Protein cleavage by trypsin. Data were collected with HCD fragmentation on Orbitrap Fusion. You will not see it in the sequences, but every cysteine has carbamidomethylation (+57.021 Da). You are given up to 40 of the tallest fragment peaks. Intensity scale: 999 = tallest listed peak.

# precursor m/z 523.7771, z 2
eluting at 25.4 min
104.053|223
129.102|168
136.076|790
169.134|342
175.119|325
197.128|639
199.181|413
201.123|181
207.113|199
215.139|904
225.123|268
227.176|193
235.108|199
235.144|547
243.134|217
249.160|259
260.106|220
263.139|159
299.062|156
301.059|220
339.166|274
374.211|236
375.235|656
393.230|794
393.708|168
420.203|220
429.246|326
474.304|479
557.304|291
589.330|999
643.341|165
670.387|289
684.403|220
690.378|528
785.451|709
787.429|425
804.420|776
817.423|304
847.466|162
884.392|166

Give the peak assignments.
  175.12 y1+ +R
  375.24 y3+ +SL
  474.30 y4+ +V
  589.33 y5+ +D
  690.38 y6+ +T
  804.42 y7+ +N
  243.13 b2+ +EL
  393.71 y7-H2O++
  225.12 b2-H2O+
  339.17 b3-H2O+
  215.14 a2+

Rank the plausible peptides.
ELNTDVSLR [99%]